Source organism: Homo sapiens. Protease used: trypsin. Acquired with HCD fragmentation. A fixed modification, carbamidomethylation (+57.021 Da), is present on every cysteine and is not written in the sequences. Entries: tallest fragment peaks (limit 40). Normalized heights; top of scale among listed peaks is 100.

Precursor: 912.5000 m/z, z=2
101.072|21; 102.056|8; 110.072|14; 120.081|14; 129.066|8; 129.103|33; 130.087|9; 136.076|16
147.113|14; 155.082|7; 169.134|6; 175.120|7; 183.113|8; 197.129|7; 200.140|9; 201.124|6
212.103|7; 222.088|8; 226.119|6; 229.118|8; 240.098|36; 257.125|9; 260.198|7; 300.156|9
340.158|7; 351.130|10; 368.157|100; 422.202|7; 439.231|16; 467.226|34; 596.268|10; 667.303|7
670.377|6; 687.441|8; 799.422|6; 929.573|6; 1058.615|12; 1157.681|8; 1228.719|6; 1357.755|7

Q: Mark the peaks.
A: 147.113 [y1 +K]; 260.198 [y2 +L]; 687.441 [y6]; 929.573 [y8 +LE]; 1058.615 [y9 +E]; 1157.681 [y10 +V]; 1228.719 [y11 +A]; 1357.755 [y12 +E]; 240.098 [b2 +[Gln->pyro-Glu]-QQ]; 368.157 [b3 +Q]; 467.226 [b4 +V]; 596.268 [b5 +E]; 667.303 [b6 +A]; 129.103 [y1-H2O]; 130.087 [y1-NH3]; 670.377 [y12-H2O 2+]; 222.088 [b2-H2O]; 351.130 [b3-NH3]; 212.103 [a2]; 439.231 [a4]; 200.140 [internal AK]; 201.124 [internal VE-CO]; 229.118 [internal VE]; 257.125 [internal QQ]; 300.156 [internal VEA]; 101.072 [Imm-Q]; 102.056 [Imm-E]

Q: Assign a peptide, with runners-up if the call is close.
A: [Gln->pyro-Glu]-QQQVEAVELEAKEVLK 90%

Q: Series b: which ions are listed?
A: b2, b3, b4, b5 and b6.

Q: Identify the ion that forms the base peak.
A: The ion b3 gives the peak at m/z 368.157; it corresponds to the first 3 residues (QQQ), charge 1+.